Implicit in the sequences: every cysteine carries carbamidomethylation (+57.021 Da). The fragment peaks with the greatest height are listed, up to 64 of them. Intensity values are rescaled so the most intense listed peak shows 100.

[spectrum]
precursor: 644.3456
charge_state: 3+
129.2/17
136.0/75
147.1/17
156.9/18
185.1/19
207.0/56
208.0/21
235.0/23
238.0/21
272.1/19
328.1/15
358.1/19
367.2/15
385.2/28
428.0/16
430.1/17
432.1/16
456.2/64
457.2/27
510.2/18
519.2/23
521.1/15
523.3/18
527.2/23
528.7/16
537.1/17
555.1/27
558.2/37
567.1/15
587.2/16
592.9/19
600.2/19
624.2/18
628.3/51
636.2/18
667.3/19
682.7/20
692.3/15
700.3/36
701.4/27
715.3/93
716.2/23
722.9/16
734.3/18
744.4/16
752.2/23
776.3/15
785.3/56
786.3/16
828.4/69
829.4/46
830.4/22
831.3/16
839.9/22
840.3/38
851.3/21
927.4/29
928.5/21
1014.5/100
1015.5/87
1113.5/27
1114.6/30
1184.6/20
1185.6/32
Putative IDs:
* AYQPSAEAVSVISPIDRK (0.99)
Monoisotopic mass: 1930.0160 Da
Error: -0.5 ppm
Intensity explained: 42%
Cleavages seen: 10 of 17
From protein: 1,4-alpha-glucan branching enzyme GlgB (glgB, Q114I1)
Location: 40-57
Species: Trichodesmium erythraeum
Peak labels: 147.1 = y(1) | 628.3 = y(5) | 715.3 = y(6) | 358.1 = y(6)²⁺ | 828.4 = y(7) | 927.4 = y(8) | 1014.5 = y(9) | 1113.5 = y(10) | 1184.6 = y(11) | 592.9 = y(11)²⁺ | 785.3 = y(15)²⁺ | 235.0 = b(2) | 207.0 = a(2) | 519.2 = a(5) | 136.0 = immonium Y | 716.2 = y(6) isotope | 829.4 = y(7) isotope | 928.5 = y(8) isotope

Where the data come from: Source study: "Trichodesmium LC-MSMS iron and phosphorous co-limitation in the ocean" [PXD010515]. The sample comes from Trichodesmium erythraeum IMS101. Sample conditions: strain: IMS101. The peptides result from digestion with trypsin. For these measurements the instrument was Orbitrap Fusion. Fragment m/z values are accurate only to about 0.5.